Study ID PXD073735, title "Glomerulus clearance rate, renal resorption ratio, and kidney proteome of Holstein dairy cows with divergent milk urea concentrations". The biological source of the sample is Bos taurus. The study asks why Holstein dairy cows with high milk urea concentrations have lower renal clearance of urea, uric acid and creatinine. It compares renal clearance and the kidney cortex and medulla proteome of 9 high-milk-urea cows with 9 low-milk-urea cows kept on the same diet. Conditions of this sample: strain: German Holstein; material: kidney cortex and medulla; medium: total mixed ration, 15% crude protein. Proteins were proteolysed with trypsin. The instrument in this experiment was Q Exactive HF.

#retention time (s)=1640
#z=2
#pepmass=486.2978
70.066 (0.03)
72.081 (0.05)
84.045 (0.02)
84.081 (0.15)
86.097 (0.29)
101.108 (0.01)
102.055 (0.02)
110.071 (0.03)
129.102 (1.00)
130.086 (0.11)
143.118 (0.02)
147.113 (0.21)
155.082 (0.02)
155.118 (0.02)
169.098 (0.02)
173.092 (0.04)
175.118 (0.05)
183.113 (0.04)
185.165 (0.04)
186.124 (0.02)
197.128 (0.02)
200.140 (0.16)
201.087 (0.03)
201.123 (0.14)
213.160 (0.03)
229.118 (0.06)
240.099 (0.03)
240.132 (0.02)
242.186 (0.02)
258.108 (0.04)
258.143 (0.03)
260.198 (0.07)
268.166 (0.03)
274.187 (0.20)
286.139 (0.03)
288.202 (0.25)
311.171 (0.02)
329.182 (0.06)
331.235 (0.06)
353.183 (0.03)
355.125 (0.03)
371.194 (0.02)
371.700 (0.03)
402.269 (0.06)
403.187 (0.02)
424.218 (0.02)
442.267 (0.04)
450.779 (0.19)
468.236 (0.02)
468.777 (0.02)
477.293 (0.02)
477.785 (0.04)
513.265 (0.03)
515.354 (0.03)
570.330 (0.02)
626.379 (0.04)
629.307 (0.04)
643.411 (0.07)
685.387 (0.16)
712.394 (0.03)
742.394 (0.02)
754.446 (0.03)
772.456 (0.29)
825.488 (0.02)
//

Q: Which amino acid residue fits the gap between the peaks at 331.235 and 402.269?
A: Taking the difference yields 71.034, in agreement with alanine (A), residue mass 71.037.

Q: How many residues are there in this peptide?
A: Peptide length = 9 residues.

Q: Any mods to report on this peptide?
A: No modification to report.

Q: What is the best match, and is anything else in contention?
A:
* AKEQLAALK [99%]

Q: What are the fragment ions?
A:
m/z 129.102: y1-H2O
m/z 86.097: Imm-L/I
m/z 772.456: y7
m/z 147.113: y1
m/z 450.779: y8^2+
m/z 200.140: b2
m/z 84.081: Imm-K-NH3
m/z 130.086: y1-NH3
m/z 643.411: y6
m/z 260.198: y2
m/z 331.235: y3
m/z 402.269: y4
m/z 329.182: b3
m/z 183.113: b2-NH3
m/z 442.267: y8-NH3^2+
m/z 626.379: y6-NH3
m/z 477.785: precursor-NH3^2+
m/z 515.354: y5
m/z 712.394: b7
m/z 353.183: internal EQL-H2O
m/z 754.446: y7-H2O
m/z 311.171: b3-H2O
m/z 371.194: internal EQL
m/z 477.293: precursor-H2O^2+
m/z 102.055: Imm-E
m/z 84.045: Imm-E-H2O
m/z 570.330: b5
m/z 825.488: b8
m/z 242.186: y2-H2O
m/z 101.108: Imm-K